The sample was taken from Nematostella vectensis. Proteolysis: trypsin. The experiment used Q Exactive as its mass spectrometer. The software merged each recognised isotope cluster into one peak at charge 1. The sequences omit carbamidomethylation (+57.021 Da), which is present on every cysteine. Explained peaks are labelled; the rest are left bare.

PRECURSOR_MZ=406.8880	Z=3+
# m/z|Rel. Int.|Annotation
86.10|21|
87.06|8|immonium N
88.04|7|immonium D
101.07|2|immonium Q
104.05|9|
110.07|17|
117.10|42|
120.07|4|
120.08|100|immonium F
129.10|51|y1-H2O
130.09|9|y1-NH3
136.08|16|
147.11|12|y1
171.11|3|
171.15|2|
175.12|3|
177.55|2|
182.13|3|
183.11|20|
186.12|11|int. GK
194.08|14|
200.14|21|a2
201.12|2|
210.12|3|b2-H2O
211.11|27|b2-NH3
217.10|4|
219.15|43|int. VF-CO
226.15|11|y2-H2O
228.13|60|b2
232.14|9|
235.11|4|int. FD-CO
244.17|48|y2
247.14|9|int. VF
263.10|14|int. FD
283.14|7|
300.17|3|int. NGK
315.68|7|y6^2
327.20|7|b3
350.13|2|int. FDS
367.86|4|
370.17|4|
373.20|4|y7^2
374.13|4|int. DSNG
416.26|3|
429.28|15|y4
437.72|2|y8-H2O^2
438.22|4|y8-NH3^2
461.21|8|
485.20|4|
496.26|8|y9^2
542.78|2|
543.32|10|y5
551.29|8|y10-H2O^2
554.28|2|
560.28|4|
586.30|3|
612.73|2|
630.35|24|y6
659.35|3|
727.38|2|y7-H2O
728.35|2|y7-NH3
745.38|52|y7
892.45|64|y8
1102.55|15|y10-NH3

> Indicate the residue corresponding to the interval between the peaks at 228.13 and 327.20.
The peaks are 99.07 apart, matching valine (V) with residue mass 99.07.

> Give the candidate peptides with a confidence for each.
VQVFDSNGKPK (high, 99%)

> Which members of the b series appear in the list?
b2 and b3.